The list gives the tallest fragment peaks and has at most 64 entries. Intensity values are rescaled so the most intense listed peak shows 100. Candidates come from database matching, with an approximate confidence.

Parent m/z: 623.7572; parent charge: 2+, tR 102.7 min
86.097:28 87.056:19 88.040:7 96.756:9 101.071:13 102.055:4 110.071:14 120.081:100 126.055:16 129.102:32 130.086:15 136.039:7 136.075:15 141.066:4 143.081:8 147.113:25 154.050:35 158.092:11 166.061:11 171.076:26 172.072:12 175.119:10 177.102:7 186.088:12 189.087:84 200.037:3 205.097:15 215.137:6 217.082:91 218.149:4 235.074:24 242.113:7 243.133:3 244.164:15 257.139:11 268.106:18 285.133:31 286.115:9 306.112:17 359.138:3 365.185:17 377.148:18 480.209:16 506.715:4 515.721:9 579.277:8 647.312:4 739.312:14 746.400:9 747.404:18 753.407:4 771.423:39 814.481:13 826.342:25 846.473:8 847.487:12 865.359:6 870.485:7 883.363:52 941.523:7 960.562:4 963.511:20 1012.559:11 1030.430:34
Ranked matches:
- SEFGSC[Carbamidomethyl]VDSMK (almost certain, 99%)
Mass error: -0.6 ppm | Matched intensity: 50% | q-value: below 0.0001 | Protein: Ferritin (TRIADDRAFT_37874, B3RZS9) | Precursor neutral mass: 1245.500 Da | Order not fixed by the main ion series: S1-E2, S9-M10
Peak labels:
86.097 28 unassigned
87.056 19 unassigned
88.040 7 D immonium
96.756 9 unassigned
101.071 13 unassigned
102.055 4 E immonium
110.071 14 unassigned
120.081 100 F immonium
126.055 16 unassigned
129.102 32 y1-H2O
130.086 15 y1-NH3
136.039 7 unassigned
136.075 15 unassigned
141.066 4 unassigned
143.081 8 unassigned
147.113 25 y1
154.050 35 unassigned
158.092 11 unassigned
166.061 11 unassigned
171.076 26 unassigned
172.072 12 unassigned
175.119 10 unassigned
177.102 7 int(FG-CO)
186.088 12 unassigned
189.087 84 a2
200.037 3 unassigned
205.097 15 int(FG)
215.137 6 unassigned
217.082 91 b2
218.149 4 unassigned
235.074 24 unassigned
242.113 7 unassigned
243.133 3 unassigned
244.164 15 unassigned
257.139 11 unassigned
268.106 18 unassigned
285.133 31 unassigned
286.115 9 unassigned
306.112 17 unassigned
359.138 3 unassigned
365.185 17 y3
377.148 18 unassigned
480.209 16 y4
506.715 4 y9-H2O(2+)
515.721 9 y9(2+)
579.277 8 y5
647.312 4 unassigned
739.312 14 y6
746.400 9 unassigned
747.404 18 unassigned
753.407 4 unassigned
771.423 39 unassigned
814.481 13 unassigned
826.342 25 y7
846.473 8 unassigned
847.487 12 unassigned
865.359 6 y8-H2O
870.485 7 unassigned
883.363 52 y8
941.523 7 unassigned
960.562 4 unassigned
963.511 20 unassigned
1012.559 11 unassigned
1030.430 34 y9

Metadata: The sample was taken from Trichoplax sp. H2. Sample details: material: whole animals. Digestion protease: trypsin. The mass spectrometer used was Q Exactive, with HCD as the fragmentation method.